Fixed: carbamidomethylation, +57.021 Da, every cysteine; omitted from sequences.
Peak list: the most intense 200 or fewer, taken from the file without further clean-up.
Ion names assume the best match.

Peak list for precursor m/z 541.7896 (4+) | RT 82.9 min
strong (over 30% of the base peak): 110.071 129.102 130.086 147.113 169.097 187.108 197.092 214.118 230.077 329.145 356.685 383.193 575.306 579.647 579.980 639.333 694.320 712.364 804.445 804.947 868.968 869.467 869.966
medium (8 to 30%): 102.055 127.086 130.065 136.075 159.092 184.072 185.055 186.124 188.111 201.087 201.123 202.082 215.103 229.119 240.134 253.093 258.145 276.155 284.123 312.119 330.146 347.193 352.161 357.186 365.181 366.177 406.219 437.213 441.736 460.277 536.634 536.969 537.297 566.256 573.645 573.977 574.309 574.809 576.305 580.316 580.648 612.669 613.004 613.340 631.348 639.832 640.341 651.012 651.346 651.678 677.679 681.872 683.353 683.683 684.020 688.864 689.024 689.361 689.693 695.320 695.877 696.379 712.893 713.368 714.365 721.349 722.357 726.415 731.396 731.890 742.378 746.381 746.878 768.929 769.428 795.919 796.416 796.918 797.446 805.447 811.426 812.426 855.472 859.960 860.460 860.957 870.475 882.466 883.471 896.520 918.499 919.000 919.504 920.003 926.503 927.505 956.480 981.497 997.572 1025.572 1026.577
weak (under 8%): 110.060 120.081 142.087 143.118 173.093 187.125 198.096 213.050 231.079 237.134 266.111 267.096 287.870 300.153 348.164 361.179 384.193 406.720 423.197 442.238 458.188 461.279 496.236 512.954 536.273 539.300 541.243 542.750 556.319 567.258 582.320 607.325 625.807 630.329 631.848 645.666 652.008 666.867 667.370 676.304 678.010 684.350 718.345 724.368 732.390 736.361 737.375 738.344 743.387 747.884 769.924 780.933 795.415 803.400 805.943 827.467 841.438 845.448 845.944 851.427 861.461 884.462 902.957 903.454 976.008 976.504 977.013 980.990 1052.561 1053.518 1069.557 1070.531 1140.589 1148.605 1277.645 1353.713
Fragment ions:
147.11 → y1
276.16 → y2
347.19 → y3
460.28 → y4
575.31 → y5
712.36 → y6
356.69 → y6++
811.43 → y7
406.22 → y7++
882.47 → y8
441.74 → y8++
768.93 → y14++
512.95 → y14+++
804.45 → y15++
536.63 → y15+++
868.97 → y16++
579.65 → y16+++
918.50 → y17++
612.67 → y17+++
976.01 → y18++
651.01 → y18+++
689.02 → y19+++
214.12 → b2
329.15 → b3
1353.71 → b13
795.42 → b15++
630.33 → b18+++
129.10 → y1-H2O
130.09 → y1-NH3
258.15 → y2-H2O
859.96 → y16-H2O++
197.09 → b2-NH3
312.12 → b3-NH3
186.12 → a2
173.09 → int. EA-CO
187.11 → int. DV-CO
201.09 → int. EA
201.12 → int. VE-CO
202.08 → int. ND-CO
215.10 → int. DV
229.12 → int. VE
230.08 → int. ND
237.13 → int. VH
253.09 → int. HD
300.15 → int. VEA
352.16 → int. VHD
366.18 → int. HDI
423.20 → int. AVHD
437.21 → int. HDIA
458.19 → int. NDVE
102.06 → immonium E
110.07 → immonium H
188.11 → int. DV-CO iso1
198.10 → b2-NH3 iso1
231.08 → int. ND iso1
330.15 → b3 iso1
357.19 → y6++ iso1
406.72 → y7++ iso1
442.24 → y8++ iso1
461.28 → y4 iso1
536.97 → y15+++ iso1
576.31 → y5 iso1
579.98 → y16+++ iso1
580.32 → y16+++ iso2
580.65 → y16+++ iso3
613.00 → y17+++ iso1
613.34 → y17+++ iso2
651.35 → y18+++ iso1
651.68 → y18+++ iso2
652.01 → y18+++ iso3
689.36 → y19+++ iso1
689.69 → y19+++ iso2
713.37 → y6 iso1
714.37 → y6 iso2
769.43 → y14++ iso1
769.92 → y14++ iso2
804.95 → y15++ iso1
805.45 → y15++ iso2
805.94 → y15++ iso3
812.43 → y7 iso1
860.46 → y16-H2O++ iso1
860.96 → y16-H2O++ iso2
861.46 → y16-H2O++ iso3
869.47 → y16++ iso1
869.97 → y16++ iso2
870.48 → y16++ iso3
883.47 → y8 iso1
919.00 → y17++ iso1
919.50 → y17++ iso2
920.00 → y17++ iso3
976.50 → y18++ iso1
977.01 → y18++ iso2
Sequence: VNDVEAIRSQGLAVHDIAEK (prob. 99%)
Modified residues: none
Calculated monoisotopic mass: 2163.1284 Da
Precursor error: +0.4 ppm
Explained intensity: 64%
Protein match: Uncharacterized aarF domain-containing protein kinase 5 (ADCK5, Q3MIX3)
Residues: 323-342
Protein's organism: Homo sapiens
Observed mass: 2163.129 Da

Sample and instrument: Organism of origin: Homo sapiens. The sample: method: Q Exactive, LC-MS/MS. The proteins had been digested by trypsin. Ions fragmented via HCD.